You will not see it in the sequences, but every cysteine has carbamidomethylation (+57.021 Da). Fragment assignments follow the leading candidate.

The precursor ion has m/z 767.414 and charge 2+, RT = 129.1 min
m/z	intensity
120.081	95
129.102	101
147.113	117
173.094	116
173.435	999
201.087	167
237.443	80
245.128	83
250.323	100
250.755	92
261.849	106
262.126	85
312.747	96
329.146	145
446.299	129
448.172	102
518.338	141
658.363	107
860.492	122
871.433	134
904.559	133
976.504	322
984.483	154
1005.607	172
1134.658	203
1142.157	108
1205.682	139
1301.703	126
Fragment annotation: 147.113 = y1 +K, 446.299 = y4 +SLV, 904.559 = y8, 1005.607 = y9 +T, 1134.658 = y10 +E, 1205.682 = y11 +A, 201.087 = b2 +AE, 329.146 = b3 +Q, 129.102 = y1-18, 658.363 = y12-18(2+), 173.094 = a2
Interpretation: AEQAETTMLLSLVK, 0.99
Formula: C66H116N16O23S
Theoretical neutral mass: 1532.8120 Da
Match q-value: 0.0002
Observed mass: 1532.813 Da
Residues whose order the peaks leave open: A1-E2, T7-L10, S11-V13

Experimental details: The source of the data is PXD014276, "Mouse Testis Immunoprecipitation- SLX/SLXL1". Organism: Mus musculus. The digest was prepared with trypsin. Fragmentation: HCD.